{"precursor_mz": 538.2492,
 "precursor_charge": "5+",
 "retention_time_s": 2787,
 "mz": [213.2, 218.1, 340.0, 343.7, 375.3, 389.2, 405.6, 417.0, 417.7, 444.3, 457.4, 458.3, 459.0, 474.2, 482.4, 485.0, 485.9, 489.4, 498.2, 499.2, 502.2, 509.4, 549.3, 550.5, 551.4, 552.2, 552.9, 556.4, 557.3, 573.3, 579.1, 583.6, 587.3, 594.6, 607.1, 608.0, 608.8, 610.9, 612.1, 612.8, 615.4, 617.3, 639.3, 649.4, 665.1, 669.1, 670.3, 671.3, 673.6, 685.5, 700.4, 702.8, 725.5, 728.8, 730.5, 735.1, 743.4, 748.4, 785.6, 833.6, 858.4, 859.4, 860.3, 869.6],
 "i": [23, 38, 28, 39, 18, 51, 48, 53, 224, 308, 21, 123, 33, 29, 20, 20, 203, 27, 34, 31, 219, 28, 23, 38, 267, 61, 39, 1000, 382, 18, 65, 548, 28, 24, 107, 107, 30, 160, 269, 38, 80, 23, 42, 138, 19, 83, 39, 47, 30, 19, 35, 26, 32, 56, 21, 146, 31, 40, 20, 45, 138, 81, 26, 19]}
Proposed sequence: C(+39.99)TLKPC(+57.02)DYPDIKHGGLYHENMR
Chance of being right: 70%
Alternatives: nothing close
Peak labels:
* 458.3 = a4
* 485.9 = y12³⁺
* 549.3 = y4
* 556.4 = y14³⁺
* 583.6 = b5
* 610.9 = y15³⁺
* 649.4 = y16³⁺
* 735.1 = y18³⁺
* 743.4 = b6
* 785.6 = y13²⁺
* 858.4 = b7
* 859.4 = b7+i

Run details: Species: Homo sapiens. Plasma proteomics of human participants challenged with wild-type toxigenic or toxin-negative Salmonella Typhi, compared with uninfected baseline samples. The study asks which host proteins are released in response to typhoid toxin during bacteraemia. Sample conditions: material: blood plasma, immunodepleted of 14 abundant proteins. The protein sample was treated with trypsin for digestion. Spectra from LTQ Orbitrap Elite, fragmentation method CID. MS2 resolution: low (0.5 m/z tolerance).